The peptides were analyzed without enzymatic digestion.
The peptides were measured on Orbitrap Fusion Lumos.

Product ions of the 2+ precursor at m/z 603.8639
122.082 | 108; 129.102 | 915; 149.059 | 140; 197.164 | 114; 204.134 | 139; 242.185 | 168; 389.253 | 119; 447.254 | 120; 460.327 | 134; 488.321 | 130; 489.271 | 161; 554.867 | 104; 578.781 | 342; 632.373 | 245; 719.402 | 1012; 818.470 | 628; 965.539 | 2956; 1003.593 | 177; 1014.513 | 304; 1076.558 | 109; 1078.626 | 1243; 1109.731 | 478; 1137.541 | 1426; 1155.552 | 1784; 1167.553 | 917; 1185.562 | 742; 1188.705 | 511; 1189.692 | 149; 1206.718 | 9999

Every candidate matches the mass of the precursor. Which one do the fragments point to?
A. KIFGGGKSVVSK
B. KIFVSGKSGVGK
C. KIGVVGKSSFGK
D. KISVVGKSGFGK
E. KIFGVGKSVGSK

B

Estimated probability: 0.99
Labelled peaks:
129.10 → y_1-H2O
204.13 → y_2
242.19 → b_2
389.25 → b_3
447.25 → y_5
460.33 → a_4
488.32 → b_4
632.37 → b_6
719.40 → y_8
818.47 → y_9
965.54 → y_10
1003.59 → b_10
1078.63 → y_11
1206.72 → parent